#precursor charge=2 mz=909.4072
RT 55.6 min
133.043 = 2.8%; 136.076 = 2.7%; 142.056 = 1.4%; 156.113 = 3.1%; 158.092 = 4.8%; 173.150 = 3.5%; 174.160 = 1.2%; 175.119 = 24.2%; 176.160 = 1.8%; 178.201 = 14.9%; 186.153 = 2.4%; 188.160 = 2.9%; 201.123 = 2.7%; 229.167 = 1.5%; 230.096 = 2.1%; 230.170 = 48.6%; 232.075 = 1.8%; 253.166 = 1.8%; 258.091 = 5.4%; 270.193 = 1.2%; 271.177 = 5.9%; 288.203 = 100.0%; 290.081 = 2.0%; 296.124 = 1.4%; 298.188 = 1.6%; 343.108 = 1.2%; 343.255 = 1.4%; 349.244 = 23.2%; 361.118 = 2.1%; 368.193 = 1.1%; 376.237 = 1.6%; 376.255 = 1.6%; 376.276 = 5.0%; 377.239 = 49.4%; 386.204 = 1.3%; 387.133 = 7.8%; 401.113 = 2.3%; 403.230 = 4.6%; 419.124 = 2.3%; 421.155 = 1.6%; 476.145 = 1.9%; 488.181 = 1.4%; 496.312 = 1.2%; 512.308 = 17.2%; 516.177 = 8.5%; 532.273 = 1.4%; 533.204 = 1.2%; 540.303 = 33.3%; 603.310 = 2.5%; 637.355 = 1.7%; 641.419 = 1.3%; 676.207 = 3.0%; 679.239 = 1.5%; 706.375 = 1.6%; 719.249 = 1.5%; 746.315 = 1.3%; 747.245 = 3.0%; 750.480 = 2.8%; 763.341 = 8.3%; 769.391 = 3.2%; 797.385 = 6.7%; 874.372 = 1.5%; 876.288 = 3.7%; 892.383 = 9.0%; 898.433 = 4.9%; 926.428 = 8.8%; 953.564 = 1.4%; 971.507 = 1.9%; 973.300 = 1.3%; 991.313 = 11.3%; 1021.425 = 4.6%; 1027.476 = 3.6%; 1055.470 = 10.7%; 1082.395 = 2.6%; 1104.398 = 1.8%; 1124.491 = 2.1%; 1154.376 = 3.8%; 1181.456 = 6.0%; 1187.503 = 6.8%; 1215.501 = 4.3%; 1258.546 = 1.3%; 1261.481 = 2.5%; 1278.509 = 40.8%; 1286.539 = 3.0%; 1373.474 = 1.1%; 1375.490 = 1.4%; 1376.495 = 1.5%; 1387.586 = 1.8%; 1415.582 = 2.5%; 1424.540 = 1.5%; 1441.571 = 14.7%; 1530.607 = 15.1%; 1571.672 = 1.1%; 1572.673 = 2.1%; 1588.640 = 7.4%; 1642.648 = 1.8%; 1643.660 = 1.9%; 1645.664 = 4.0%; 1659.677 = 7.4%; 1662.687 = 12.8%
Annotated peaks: 288.203 y2, 377.239 b1, 230.170 tag ion, 1278.509 y10, 540.303 b2, 175.119 y1, 349.244 a1, 512.308 a2, 1530.607 b10, 1441.571 y11, 1055.470 b6, 892.383 y7, 926.428 b5, 516.177 internal PC[Carbamidomethyl]EE, 763.341 y6, 387.133 internal PC[Carbamidomethyl]E, 1187.503 a7, 797.385 b4, 1181.456 y9, 271.177 y2-NH3, 258.091 internal PC[Carbamidomethyl], 898.433 a5, 158.092 y1-NH3, 1021.425 y8, 403.230 y3, 1215.501 b7, 1027.476 a6, 769.391 a4, 1286.539 b8, 676.207 internal PC[Carbamidomethyl]EEC[Carbamidomethyl], 747.245 internal PC[Carbamidomethyl]EEC[Carbamidomethyl]A, 133.043 imm. C(cam), 136.076 imm. Y, 1415.582 b9, 1261.481 y10-NH3, 603.310 y5, 419.124 internal C[Carbamidomethyl]EE, 401.113 internal C[Carbamidomethyl]EE-H2O, 230.096 internal PC[Carbamidomethyl]-CO, 361.118 internal EC[Carbamidomethyl]A, 290.081 internal C[Carbamidomethyl]E, 476.145 internal C[Carbamidomethyl]AED, 232.075 internal C[Carbamidomethyl]A, 1387.586 a9, 637.355 b3, 421.155 internal YPC[Carbamidomethyl], 1424.540 y11-NH3, 874.372 y7-H2O, 532.273 y4, 386.204 y3-NH3, 746.315 y6-NH3, 1258.546 a8, 343.108 internal EC[Carbamidomethyl]A-H2O, 270.193 y2-H2O
Call: [TMT6plex]-FYPC[Carbamidomethyl]EEC[Carbamidomethyl]AEDIR, 99%
Mods: a TMT 6/10/11-plex tag on the N-terminus, carbamidomethylation on C4 and carbamidomethylation on C7
Formula: C75[13C]4H117N18[15N]O26S2
Calculated mass: 1816.7963 Da
Mass error: +1.9 ppm
Share of listed intensity explained: 80%
Neutral mass: 1816.800 Da
Residues whose order the peaks leave open: none

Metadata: The material is from Mus musculus. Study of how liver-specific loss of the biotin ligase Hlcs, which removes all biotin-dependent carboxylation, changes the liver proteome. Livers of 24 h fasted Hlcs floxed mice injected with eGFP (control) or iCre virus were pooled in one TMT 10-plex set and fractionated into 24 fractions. Experimental condition: run type: fraction series; material: liver; genotype: Hlcs floxed; time: 24 h fasted; tmt mix: eGFP-injected control and iCre-injected Hlcs liver knockout; fraction: 19. Protease for the digest: trypsin. The peptide ions were fragmented by HCD; the mass spectrometer was Orbitrap Fusion Lumos.